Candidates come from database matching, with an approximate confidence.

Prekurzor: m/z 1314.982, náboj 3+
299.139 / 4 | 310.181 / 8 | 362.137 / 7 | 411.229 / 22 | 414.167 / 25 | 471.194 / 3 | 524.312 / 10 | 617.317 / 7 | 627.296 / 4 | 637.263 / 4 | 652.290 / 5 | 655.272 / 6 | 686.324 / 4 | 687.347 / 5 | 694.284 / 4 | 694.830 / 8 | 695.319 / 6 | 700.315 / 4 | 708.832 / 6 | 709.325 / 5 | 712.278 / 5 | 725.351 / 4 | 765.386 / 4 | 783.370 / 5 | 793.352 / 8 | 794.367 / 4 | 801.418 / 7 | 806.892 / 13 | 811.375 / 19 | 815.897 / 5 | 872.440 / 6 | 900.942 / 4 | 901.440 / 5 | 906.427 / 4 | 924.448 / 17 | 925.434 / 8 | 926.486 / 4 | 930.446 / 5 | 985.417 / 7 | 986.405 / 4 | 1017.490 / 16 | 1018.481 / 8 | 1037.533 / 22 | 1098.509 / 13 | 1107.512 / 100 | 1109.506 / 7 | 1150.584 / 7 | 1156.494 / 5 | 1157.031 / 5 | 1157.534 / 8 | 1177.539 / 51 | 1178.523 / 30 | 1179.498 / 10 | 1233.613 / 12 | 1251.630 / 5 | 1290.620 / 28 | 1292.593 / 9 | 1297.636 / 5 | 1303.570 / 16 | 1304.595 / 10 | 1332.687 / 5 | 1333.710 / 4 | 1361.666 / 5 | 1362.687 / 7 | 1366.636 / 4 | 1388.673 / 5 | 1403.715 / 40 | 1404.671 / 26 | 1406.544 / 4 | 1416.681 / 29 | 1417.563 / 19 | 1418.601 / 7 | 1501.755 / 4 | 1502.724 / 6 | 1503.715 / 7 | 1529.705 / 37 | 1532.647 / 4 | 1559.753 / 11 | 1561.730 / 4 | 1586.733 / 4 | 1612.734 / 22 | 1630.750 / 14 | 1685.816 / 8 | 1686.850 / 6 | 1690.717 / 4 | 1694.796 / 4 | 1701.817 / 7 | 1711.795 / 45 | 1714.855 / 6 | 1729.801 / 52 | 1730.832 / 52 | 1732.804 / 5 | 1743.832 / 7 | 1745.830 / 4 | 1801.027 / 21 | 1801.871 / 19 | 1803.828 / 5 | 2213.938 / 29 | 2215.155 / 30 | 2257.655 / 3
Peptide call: YSEPLEEHGNFLITVPGGSDGPSGVLIC[+57.0215]SENYITYK, 0.99
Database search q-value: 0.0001
Protein's organism: Homo sapiens
Measured neutral mass: 3941.924 Da
Marked peaks: y2 (310.181) | b3-H2O (362.137) | y3 (411.229) | int PGGSD (414.167) | y4 (524.312) | b11^2 (652.290) | b12-NH3^2 (700.315) | b12^2 (708.832) | b13^2 (765.386) | y6 (801.418) | b14-H2O^2 (806.892) | b14^2 (815.897) | y15^2 (872.440) | y16^2 (900.942) | y16^2 M+1 (901.440) | y7 (930.446) | b8 (985.417) | y8 (1017.490) | y21-H2O^2 (1098.509) | y21^2 (1107.512) | b10 (1156.494) | y9 (1177.539) | y10 (1290.620) | b11 (1303.570) | y11 (1403.715) | b13 (1529.705) | y13 (1559.753) | b14-H2O (1612.734) | b14 (1630.750) | b32-NH3^2 (1701.817) | y15 (1743.832)

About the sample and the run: The sample was obtained from Homo sapiens. The sample: strain: HK-2; material: cells; treatment: sodium oxalate. Enzyme used for proteolysis: trypsin. These are HCD spectra acquired on Q Exactive.